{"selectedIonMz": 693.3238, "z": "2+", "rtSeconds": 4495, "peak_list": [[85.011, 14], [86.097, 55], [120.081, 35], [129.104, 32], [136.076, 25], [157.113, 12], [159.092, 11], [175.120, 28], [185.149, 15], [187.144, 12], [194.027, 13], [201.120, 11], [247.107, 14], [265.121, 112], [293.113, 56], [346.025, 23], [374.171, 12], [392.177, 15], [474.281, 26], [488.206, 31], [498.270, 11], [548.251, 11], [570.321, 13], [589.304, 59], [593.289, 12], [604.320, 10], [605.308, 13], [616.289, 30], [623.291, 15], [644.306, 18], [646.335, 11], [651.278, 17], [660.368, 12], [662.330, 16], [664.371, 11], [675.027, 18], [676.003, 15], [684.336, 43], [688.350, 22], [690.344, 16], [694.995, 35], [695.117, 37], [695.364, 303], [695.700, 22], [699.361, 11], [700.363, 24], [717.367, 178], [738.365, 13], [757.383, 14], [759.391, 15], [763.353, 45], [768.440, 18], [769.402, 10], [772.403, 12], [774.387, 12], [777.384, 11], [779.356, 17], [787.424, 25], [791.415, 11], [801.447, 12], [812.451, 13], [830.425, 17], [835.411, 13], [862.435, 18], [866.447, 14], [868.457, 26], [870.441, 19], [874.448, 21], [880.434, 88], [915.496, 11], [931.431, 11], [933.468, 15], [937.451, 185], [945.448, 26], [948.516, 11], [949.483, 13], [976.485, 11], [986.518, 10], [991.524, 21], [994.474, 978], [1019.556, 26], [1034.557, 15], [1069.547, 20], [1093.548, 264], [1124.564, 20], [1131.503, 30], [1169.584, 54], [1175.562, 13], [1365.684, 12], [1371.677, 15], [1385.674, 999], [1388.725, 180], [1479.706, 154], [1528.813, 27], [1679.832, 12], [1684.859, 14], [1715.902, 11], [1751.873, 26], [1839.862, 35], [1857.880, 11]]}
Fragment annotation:
- y1 +R, 175.120
- y3 +WL, 474.281
- y4 +D, 589.304
- y5 +Q, 717.367
- y6 +Y, 880.434
- y7 +G, 937.451
- y8 +G, 994.474
- y9 +V, 1093.548
- b2 +EY, 293.113
- b3 +V, 392.177
- y5-18, 699.361
- y6-18, 862.435
- b3-18, 374.171
- b5-18, 488.206
- b6-18, 651.278
- a2, 265.121
- precursor-18^2, 684.336
- Imm-L/I, 86.097
- Imm-Y, 136.076
- Imm-W, 159.092
Top hit: EYVGGYQDWLR
Conf.: 70%
Other possibilities: EYVGGYQDWIR (confidence 25%)
These differ only by I and L, which have the same mass.

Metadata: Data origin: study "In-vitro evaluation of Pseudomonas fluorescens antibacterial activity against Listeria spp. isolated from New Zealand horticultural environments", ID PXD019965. Sample origin: Pseudomonas fluorescens. Conditions of this sample: material: cells; medium: BHI broth; time: 24 h growth; extract: whole-cell lysate, tryptic digest. The protein sample was treated with trypsin for digestion. The experiment used TripleTOF 6600 as its mass spectrometer.